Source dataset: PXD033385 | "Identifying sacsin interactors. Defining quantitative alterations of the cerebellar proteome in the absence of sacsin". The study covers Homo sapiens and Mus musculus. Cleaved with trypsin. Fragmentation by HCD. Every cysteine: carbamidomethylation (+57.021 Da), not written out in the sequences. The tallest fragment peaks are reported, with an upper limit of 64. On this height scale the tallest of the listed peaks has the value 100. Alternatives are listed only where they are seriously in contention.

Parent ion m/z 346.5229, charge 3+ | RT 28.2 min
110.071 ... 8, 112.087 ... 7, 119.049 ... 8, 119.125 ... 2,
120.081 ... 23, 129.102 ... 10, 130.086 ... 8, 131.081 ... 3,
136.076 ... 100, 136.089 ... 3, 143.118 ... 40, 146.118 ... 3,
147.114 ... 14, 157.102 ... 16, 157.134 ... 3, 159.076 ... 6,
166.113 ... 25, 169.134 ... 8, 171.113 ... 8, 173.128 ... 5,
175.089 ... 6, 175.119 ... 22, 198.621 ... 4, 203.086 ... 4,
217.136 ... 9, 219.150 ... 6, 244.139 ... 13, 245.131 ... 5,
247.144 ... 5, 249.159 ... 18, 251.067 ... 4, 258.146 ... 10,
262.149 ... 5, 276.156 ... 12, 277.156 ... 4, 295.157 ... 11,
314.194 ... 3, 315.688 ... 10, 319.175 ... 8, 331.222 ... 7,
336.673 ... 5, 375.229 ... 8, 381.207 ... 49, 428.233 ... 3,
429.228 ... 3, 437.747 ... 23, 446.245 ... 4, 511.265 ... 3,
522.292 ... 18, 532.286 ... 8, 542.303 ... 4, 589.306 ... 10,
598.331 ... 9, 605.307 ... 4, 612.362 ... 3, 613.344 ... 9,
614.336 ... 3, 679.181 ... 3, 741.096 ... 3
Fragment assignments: 112.087 -> immonium R-NH3 | 136.076 -> immonium Y | 166.113 -> y2++ | 175.089 -> internal-MA-CO | 175.119 -> y1+ | 203.086 -> internal-MA | 217.136 -> internal-LM-CO | 245.131 -> internal-LM | 249.159 -> a2+ | 277.156 -> b2+ | 314.194 -> y2-NH3+ | 315.688 -> y5++ | 331.222 -> y2+ | 381.207 -> y6++ | 428.233 -> y3-H2O+ | 429.228 -> y3-NH3+ | 437.747 -> y7++ | 446.245 -> y3+ | 542.303 -> y4-NH3+ | 612.362 -> y5-H2O+ | 613.344 -> y5-NH3+
Sequences that fit:
#1 YLMAIDRR: secure, 99%
Elemental formula: C45H76N14O12S | Calculated mass: 1036.5488 Da | Protein: N6-Methyl-AMP deaminase (Mapda, Q80SY6) | Protein positions: 142-149 | Order not fixed by the main ion series: A4-I5